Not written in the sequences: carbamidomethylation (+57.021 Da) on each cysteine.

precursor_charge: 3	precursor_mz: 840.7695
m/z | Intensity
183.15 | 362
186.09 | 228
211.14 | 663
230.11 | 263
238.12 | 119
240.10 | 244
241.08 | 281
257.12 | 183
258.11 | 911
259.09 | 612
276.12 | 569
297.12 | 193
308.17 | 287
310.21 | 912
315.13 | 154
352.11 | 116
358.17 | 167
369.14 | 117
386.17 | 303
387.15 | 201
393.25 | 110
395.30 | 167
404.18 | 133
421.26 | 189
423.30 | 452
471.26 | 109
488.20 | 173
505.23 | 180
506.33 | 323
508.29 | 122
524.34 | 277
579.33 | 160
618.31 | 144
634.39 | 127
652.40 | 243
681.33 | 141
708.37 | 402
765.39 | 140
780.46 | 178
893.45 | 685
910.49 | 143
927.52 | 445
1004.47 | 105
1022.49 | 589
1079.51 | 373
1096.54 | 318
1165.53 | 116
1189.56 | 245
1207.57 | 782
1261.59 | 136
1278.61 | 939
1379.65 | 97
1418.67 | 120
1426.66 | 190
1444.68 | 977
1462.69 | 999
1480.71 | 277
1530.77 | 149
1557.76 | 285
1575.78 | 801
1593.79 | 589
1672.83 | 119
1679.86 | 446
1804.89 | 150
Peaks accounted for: int(IP-CO) 183.15, int(GQ) 186.09, int(IP) 211.14, int(TQ) 230.11, int(QQ) 257.12, y2-H2O 258.11, y2-NH3 259.09, y2 276.12, int(EGQ-H2O) 297.12, b3 308.17, int(PIV) 310.21, int(EGQ) 315.13, int(TQQ) 358.17, y3-H2O 386.17, y3-NH3 387.15, y3 404.18, b4 421.26, int(IPIV) 423.30, int(LTQQ) 471.26, y4-NH3 488.20, y4 505.23, b5 508.29, int(PIVLT) 524.34, b6 579.33, y5 618.31, int(PIVLTQ) 652.40, b14-H2O(2+) 681.33, b7 708.37, b8 765.39, b9 893.45, y8-NH3 910.49, y8 927.52, b10-H2O 1004.47, b10 1022.49, b11 1079.51, b12-H2O 1189.56, b12 1207.57, b13-NH3 1261.59, b13 1278.61, b14 1379.65, b15-H2O 1462.69, b15 1480.71, b16-H2O 1575.78, b16 1593.79, b17-H2O 1672.83
Proposed sequence: LGHLSAEGQEGQATTIPIVLTQQE (high, 99%)
Monoisotopic mass: 2519.2867 Da | Error: -0.0 ppm | Share of listed intensity explained: 78% | Cleavages seen: 18 of 23 | Protein: Host cell factor 1 (HCFC1, P51610) | Location: 1667-1690 | Observed mass: 2519.287 Da | Residues whose order the peaks leave open: L1-H3, P17-V19, Q23-E24

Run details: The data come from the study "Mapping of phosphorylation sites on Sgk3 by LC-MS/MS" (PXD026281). This one is from Homo sapiens. Sample details: strain: HEK 293T cells (expression host); material: purified recombinant Sgk3 protein; extract: GluC digest. Cleavage enzyme: Glu-C. What were the spectra measured on? Q Exactive. Processing: isotope clusters collapsed and converted to charge 1; other peaks left as measured.